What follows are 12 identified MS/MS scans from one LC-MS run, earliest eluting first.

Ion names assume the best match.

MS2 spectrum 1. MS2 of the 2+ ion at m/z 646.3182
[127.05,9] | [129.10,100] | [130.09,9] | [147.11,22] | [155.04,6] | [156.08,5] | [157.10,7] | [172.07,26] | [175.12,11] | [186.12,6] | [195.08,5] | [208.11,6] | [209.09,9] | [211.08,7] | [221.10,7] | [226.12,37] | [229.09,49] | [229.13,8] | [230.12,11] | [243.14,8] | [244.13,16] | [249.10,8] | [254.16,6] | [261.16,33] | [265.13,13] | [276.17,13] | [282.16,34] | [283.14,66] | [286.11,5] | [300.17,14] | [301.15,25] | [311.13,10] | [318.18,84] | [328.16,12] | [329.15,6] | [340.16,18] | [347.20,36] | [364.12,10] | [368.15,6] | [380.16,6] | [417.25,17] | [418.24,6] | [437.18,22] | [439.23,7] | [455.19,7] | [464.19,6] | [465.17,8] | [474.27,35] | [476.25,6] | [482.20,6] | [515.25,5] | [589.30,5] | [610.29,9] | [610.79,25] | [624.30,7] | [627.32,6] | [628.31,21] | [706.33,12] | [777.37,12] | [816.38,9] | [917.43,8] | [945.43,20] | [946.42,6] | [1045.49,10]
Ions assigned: y3 347.20, b8 945.43, y6 706.33, y7 777.37, b2 230.12, y9-NH3 1045.49, b7 816.38, y2-NH3 229.13, a8 917.43, y4 476.25, b4 515.25
Assignment: TQERATEETRA
Confidence: 0.90
Not ruled out: n/a
Intensity explained: 13%
Backbone bonds with an ion: 5 of 10
Precursor neutral mass: 1290.622 Da

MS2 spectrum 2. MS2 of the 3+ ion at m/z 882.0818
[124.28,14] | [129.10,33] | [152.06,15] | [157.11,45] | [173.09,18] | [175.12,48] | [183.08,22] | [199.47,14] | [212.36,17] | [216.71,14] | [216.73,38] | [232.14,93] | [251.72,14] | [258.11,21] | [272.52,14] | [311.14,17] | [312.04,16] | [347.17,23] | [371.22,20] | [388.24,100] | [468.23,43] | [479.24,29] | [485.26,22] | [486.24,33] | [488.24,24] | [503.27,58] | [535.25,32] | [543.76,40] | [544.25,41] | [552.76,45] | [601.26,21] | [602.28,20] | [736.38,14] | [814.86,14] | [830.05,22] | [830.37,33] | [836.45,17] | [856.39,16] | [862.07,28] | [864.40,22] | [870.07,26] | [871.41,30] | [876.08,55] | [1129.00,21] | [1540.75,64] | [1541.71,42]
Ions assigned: y3 388.24, y2 232.14, y4 503.27, prec-H2O^3+ 876.08, y1 175.12, y1-H2O 157.11, y10^2+ 552.76, y14-NH3 1541.71, y10-NH3^2+ 544.25, b11^2+ 543.76, y4-NH3 486.24, b11-NH3^2+ 535.25, y9-H2O^2+ 479.24, y9^2+ 488.24, y4-H2O 485.26, b2-H2O 183.08, b22^2+ 1129.00, b3 258.11, y5-NH3 601.26, y3-NH3 371.22, a2 173.09, b4-H2O 311.14
Assignment: EAGASSSDRKPIPEDEGGSRDDRGR
Confidence: 0.90
Not ruled out: n/a
Intensity explained: 60%
Backbone bonds with an ion: 8 of 24
Precursor neutral mass: 2643.224 Da

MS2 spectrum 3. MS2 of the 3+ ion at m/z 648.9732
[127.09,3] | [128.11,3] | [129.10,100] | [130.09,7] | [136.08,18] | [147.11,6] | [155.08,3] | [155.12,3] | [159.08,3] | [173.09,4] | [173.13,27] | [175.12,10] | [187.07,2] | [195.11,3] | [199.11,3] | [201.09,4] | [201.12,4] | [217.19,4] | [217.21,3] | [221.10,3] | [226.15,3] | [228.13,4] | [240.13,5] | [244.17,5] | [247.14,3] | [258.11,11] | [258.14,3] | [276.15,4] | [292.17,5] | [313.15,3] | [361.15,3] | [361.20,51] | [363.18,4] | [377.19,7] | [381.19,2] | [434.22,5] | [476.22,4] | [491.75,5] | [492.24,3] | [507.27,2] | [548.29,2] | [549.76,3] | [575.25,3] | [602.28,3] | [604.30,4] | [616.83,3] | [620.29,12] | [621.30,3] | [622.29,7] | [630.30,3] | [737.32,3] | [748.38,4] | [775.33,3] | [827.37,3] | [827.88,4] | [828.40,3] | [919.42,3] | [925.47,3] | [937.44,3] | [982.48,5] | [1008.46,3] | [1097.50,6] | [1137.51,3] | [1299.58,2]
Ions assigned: y1-H2O 129.10, Y immonium 136.08, y6 620.29, internal AEG 258.11, y1-NH3 130.09, y1 147.11, y4 434.22, b2 292.17, y3 363.18, y7 748.38, y3-H2O^2+ 173.09, y2 276.15, b8 937.44, y2-H2O 258.14, y15^2+ 827.37, y6-H2O 602.28, y10 1137.51, y9 1008.46, b4 492.24
Assignment: YKAEGMKEEMKGEASEK
Confidence: 0.99
Not ruled out: n/a
Intensity explained: 46%
Backbone bonds with an ion: 10 of 16
Precursor neutral mass: 1943.898 Da

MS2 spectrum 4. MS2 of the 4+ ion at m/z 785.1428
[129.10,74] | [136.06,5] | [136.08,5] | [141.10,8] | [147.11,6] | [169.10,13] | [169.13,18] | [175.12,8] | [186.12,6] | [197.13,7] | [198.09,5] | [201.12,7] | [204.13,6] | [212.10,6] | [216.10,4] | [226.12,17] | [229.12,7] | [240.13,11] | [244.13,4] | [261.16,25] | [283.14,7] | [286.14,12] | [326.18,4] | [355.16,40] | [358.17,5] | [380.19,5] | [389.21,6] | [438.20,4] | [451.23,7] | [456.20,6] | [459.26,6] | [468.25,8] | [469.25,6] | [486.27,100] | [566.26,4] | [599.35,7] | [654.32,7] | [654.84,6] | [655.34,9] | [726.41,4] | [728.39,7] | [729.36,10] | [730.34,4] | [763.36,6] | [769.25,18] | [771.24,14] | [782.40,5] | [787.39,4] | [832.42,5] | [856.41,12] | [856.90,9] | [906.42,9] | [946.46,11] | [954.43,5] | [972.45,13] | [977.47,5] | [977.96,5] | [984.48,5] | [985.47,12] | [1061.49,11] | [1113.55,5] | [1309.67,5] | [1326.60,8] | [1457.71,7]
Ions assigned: y5 486.27, y1-H2O 129.10, internal PAAD 355.16, y3 261.16, internal PV-CO 169.13, internal PQ 226.12, internal PA 169.10, b9-NH3 985.47, y10 1061.49, y9 946.46, internal PAA 240.13, y14^2+ 729.36, y18^2+ 906.42, b12-NH3^2+ 655.34, internal PA-CO 141.10, y6 599.35, y7 728.39, internal PV 197.13, internal PQG 283.14, y14 1457.71, b6-H2O 654.32, b4-NH3 456.20, y4 389.21, y2-H2O 186.12, y2 204.13, b12-H2O^2+ 654.84, y1 147.11, internal KSDK 459.26, internal PN 212.10, b16-NH3^2+ 832.42, b2-H2O 198.09, b10-NH3 1113.55, b9-H2O 984.48, b12-NH3 1309.67, b7-H2O 782.40, b2 216.10, b3-H2O 326.18, y3-NH3 244.13, internal PAADPN 566.26
Assignment: QSKEQAKSDKPVPAADPNGKDSMEIPQGGK
Confidence: 0.90
Not ruled out: n/a
Intensity explained: 73%
Backbone bonds with an ion: 12 of 29
From protein: Probable RNA-binding protein sce3 (ALT_3464, A0AAN4T9I1)
Position in protein: 394-423
Precursor neutral mass: 3136.542 Da

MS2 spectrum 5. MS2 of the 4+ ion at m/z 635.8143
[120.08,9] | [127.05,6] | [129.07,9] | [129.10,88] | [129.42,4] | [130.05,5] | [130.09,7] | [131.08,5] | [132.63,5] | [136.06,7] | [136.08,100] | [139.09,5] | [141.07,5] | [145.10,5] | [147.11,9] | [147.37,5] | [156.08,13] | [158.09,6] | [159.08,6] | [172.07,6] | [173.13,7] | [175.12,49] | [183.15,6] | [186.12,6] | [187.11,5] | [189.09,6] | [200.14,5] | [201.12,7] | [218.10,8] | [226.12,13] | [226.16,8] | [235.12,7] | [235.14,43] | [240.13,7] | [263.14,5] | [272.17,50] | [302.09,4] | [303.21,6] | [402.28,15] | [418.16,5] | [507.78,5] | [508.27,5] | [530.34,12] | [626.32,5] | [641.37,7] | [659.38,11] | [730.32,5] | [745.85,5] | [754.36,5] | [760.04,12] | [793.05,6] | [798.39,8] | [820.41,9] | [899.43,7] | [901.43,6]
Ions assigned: Y immonium 136.08, y1 175.12, a2 235.14, y3 402.28, y19^3+ 760.04, y4 530.34, y5 659.38, y5-H2O 641.37, b7 899.43, y1-NH3 158.09, y20^3+ 793.05, y2 303.21, internal ST 189.09, b2 263.14, internal VS 187.11
Assignment: YVSTYREPGREEGVEEEQVKR
Confidence: 0.90
Not ruled out: n/a
Intensity explained: 43%
Backbone bonds with an ion: 8 of 20
Precursor neutral mass: 2539.228 Da

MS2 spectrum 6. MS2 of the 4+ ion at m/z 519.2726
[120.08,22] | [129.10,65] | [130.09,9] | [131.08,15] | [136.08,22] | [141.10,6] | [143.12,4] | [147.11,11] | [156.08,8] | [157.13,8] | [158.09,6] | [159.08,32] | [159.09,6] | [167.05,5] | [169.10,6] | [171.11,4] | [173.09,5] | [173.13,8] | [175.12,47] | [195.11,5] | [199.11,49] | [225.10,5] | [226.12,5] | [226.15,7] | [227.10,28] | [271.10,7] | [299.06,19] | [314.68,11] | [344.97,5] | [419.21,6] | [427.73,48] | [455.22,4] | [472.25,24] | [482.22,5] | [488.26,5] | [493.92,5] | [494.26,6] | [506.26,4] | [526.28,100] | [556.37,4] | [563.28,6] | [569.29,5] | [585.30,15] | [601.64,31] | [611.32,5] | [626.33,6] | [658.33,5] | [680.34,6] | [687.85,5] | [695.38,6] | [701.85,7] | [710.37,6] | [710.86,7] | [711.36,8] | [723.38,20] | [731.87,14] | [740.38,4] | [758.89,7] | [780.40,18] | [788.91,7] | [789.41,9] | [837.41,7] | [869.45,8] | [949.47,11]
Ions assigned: y14^3+ 526.28, internal PT 199.11, y7^2+ 427.73, y1 175.12, b2 159.08, y16^3+ 601.64, internal PE 227.10, y4 472.25, y14-NH3^2+ 780.40, a2 131.08, y13-NH3^2+ 731.87, y5^2+ 314.68, y14^2+ 13C 789.41, y7-NH3 837.41, y14^2+ 788.91, y13^3+ 13C 494.26, y10^2+ 563.28, internal PA 169.10, y7-NH3^2+ 419.21, internal PTRAAE 626.33, internal PERPAE 680.34, internal PA-CO 141.10, y1-NH3 158.09, internal PP 195.11, y5-NH3 611.32, y18^3+ 658.33, y15^3+ 569.29, y13^3+ 493.92, internal GL 171.11, internal GL-CO 143.12, y13^2+ 740.38, y4-NH3 455.22
Assignment: TGLPEPPTRAAEPERPAER
Confidence: 0.99
Not ruled out: n/a
Intensity explained: 61%
Backbone bonds with an ion: 11 of 18
From protein: Eukaryotic translation initiation factor 3 subunit A (TIF32, A0AAN4TEY9)
Position in protein: 906-924
Precursor neutral mass: 2073.061 Da

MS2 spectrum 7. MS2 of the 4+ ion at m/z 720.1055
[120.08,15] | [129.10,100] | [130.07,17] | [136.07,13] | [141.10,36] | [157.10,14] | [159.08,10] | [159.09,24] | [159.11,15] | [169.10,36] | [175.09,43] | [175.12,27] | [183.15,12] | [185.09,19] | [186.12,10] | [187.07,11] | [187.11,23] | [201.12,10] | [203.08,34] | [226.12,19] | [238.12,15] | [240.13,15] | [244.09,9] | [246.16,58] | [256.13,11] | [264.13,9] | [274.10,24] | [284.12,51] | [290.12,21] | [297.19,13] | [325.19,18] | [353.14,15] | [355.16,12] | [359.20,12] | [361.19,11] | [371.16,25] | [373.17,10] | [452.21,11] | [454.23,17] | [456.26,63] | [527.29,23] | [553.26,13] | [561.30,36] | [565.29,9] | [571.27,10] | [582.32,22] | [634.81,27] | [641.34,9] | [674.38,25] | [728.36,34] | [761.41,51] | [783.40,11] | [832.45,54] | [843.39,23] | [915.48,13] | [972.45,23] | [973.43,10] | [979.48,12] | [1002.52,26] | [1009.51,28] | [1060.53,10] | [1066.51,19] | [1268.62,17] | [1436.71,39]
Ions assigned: y4 456.26, internal PAD 284.12, a2 175.09, y14 1436.71, b2 203.08, y7 728.36, y19^2+ 1009.51, y12^2+ 634.81, y1 175.12, internal SPAD 371.16, internal ADS 274.10, y8 843.39, y5 527.29, y9 972.45, internal PLNEK 582.32, b3 290.12, b21-H2O^2+ 1066.51, internal PLN 325.19, y12 1268.62, internal PLNE 454.23, internal APA 240.13, internal ASP-H2O 238.12, internal KPA 297.19, internal KED-H2O 355.16, y3 359.20, internal ASP 256.13, internal PADSVT 571.27, internal KED 373.17, y6 641.34, y16^3+ 565.29
Assignment: MASPADSVTPLNEKPAPAKEDSNAPPSR
Confidence: 0.99
Not ruled out: n/a
Intensity explained: 48%
Backbone bonds with an ion: 14 of 27
Precursor neutral mass: 2876.393 Da

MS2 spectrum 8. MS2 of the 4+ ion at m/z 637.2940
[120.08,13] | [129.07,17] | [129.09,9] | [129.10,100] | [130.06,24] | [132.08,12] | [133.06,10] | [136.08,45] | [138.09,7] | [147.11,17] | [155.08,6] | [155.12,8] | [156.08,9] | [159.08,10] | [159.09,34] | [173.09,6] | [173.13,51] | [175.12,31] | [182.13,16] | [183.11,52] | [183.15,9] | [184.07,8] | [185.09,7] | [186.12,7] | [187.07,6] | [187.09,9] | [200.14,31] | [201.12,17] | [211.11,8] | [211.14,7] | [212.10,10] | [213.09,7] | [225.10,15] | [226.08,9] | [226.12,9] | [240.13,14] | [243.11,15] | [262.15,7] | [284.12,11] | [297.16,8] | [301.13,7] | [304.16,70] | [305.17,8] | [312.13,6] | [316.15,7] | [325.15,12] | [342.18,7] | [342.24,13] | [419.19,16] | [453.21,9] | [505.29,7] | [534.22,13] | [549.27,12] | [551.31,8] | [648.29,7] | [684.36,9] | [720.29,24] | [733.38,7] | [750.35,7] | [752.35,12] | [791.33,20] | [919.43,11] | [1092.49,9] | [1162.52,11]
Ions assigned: y2 304.16, W immonium 159.09, a2 200.14, y1 175.12, y5 720.29, y6 791.33, y3 419.19, y4 534.22, b3-NH3 325.15, b7-H2O 752.35, y7 919.43, y10 1162.52, b4-NH3 453.21, b2-NH3 211.11, b3 342.18
Assignment: QVNQGWGAQTGEKAGDKAWDDER
Confidence: 0.85
Not ruled out: n/a
Intensity explained: 31%
Backbone bonds with an ion: 9 of 22
Precursor neutral mass: 2545.147 Da

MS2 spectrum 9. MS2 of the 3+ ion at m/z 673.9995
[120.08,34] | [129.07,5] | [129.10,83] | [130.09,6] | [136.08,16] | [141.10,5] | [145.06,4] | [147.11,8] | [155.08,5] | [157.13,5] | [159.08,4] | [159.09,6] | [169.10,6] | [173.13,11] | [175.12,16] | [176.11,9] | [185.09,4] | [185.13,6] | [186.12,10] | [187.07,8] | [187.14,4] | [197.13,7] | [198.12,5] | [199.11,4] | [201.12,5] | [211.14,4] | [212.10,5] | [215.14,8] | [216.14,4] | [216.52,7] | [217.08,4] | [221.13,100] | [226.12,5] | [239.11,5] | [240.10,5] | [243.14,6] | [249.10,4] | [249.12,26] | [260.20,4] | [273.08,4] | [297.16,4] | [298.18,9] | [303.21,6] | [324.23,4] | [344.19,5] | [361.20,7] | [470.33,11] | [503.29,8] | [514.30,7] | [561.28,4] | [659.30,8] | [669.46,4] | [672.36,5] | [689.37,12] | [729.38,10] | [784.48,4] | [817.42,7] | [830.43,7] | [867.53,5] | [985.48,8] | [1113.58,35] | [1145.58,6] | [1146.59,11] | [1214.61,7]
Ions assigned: a2 221.13, y1-H2O 129.10, y9 1113.58, F immonium 120.08, b2 249.12, y5 689.37, y1 147.11, y4 503.29, y6 817.42, y1-NH3 130.09, W immonium 159.09, y2 303.21, y4-H2O^2+ 243.14, internal GGKT 344.19, internal PAQ 297.16
Assignment: TFADEGGKTPAQQWAERK
Confidence: 0.90
Not ruled out: n/a
Intensity explained: 52%
Backbone bonds with an ion: 7 of 17
Precursor neutral mass: 2018.977 Da
Likely interfering peptide: LAQQESSKPAFTGSAPLER, 3+, precursor 673.02. Ions: y1 175.12, b2 185.13, y4 514.30, y6 672.36, y7 729.38, y11 1145.58

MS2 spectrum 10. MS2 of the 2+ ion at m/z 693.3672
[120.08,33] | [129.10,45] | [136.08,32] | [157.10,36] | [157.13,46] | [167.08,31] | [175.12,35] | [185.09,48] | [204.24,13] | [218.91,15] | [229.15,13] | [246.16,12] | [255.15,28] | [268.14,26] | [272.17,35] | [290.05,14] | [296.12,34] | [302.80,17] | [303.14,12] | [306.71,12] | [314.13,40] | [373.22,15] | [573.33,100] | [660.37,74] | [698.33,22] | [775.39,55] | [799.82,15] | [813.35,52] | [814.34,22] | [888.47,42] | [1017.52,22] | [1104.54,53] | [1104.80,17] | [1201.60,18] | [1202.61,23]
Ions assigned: y5 573.33, y6 660.37, y7 775.39, y10 1104.54, internal PS 185.09, a2 157.13, y8 888.47, internal PSE 314.13, internal PS-CO 157.10, y2 272.17, y1 175.12, internal PSE-H2O 296.12, internal PS-H2O 167.08, y2-NH3 255.15, y11 13C 1202.61, y9 1017.52, y11 1201.60, y3 373.22
Assignment: ALPSELDSSITPR
Confidence: 0.99
Not ruled out: n/a
Intensity explained: 66%
Backbone bonds with an ion: 10 of 12
Precursor neutral mass: 1384.720 Da

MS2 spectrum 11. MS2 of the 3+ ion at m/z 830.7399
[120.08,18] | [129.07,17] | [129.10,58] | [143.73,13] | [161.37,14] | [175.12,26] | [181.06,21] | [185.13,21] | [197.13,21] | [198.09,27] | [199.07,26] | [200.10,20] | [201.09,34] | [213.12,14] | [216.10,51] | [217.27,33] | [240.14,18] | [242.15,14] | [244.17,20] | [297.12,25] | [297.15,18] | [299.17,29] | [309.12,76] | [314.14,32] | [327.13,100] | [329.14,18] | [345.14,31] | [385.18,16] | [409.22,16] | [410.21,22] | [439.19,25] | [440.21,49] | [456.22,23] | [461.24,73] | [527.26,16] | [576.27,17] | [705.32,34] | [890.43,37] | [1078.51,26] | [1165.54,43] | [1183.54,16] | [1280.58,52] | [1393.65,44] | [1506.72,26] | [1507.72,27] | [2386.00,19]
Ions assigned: b3-H2O 327.13, y4 461.24, y12 1280.58, internal SQ 216.10, b4-H2O 440.21, y13 1393.65, y11 1165.54, y8 890.43, y6 705.32, internal AQN 314.14, b3 345.14, internal NAL 299.17, internal SQ-H2O 198.09, b2-H2O 199.07, y1 175.12, y10 1078.51, internal LA 185.13, internal AQ 200.10, y5 576.27, internal AAQN 385.18, internal QL 242.15
Assignment: ESQLAAAQNALLDSSTGKEDQASR
Confidence: 0.90
Not ruled out: n/a
Intensity explained: 56%
Backbone bonds with an ion: 10 of 23
Precursor neutral mass: 2489.198 Da

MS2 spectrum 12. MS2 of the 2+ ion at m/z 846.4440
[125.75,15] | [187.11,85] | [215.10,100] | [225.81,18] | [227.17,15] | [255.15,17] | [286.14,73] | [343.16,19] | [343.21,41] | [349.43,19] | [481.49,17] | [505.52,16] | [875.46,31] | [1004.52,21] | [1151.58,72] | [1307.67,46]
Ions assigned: b2 215.10, a2 187.11, b3 286.14, y10 1151.58, y12 1307.67, y3 343.21, y8 875.46, y9 1004.52, y2-NH3 255.15
Assignment: DVAVGVFENTFAVAPR
Confidence: 0.90
Not ruled out: n/a
Intensity explained: 80%
Backbone bonds with an ion: 7 of 15
Precursor neutral mass: 1690.873 Da

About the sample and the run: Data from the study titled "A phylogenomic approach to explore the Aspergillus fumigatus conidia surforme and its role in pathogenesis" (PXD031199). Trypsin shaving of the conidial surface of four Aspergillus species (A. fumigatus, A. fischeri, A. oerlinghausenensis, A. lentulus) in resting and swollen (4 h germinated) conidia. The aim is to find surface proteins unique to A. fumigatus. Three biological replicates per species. Recorded for this sample: material: conidial surface peptides (trypsin shaving); medium: potato dextrose agar. Proteins were digested with trypsin. MS/MS acquired on Q Exactive HF.